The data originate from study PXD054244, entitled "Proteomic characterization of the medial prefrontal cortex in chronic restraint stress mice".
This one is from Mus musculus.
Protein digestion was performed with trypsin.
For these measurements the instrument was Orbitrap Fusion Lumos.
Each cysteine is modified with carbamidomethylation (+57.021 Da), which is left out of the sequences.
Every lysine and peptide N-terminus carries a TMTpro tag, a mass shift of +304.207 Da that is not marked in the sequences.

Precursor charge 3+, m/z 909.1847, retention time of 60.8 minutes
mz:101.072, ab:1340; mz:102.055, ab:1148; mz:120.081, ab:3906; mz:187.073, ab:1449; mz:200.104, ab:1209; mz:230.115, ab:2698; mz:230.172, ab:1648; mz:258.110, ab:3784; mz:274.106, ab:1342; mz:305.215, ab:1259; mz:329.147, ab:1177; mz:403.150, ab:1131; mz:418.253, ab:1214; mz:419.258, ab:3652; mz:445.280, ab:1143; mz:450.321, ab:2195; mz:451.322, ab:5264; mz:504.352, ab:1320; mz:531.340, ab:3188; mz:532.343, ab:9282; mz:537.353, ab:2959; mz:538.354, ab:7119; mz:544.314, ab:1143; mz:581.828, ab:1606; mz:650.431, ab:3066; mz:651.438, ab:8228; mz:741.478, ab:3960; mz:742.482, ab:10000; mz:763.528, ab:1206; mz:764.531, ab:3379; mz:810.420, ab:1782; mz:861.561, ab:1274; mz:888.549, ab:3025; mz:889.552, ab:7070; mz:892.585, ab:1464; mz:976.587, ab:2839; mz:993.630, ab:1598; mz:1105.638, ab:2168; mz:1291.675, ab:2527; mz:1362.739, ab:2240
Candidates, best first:
1. NLPLFSEGEAQELTQILSK - confident, 99%
Modifications: only the fixed ones
Molecular formula: C110[13C]14H203N25[15N]4O38
Precursor error: +4.7 ppm
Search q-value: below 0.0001
Source protein: Synaptosomal-associated protein 47 (Snap47, Q8R570)
Taxon: Mus musculus
Neutral mass: 2724.532 Da
Stretches of unproven order: P3-L4, G8-E9, Q11-L13
Peak identities:
101.072	immonium Q
102.055	immonium E
120.081	immonium F
187.073	int EG
200.104	int AQ
230.115	int TQ
258.110	int QE
274.106	int SEG
305.215	cleaved tag
329.147	int EAQ
403.150	int SEGE
419.258	b1
451.322	y1
504.352	a2
532.343	b2
538.354	y2
651.438	y3
742.482	b4
764.531	y4
861.561	a5
889.552	b5
892.585	y5
976.587	b6
993.630	y6
1105.638	b7
1291.675	b9
1362.739	b10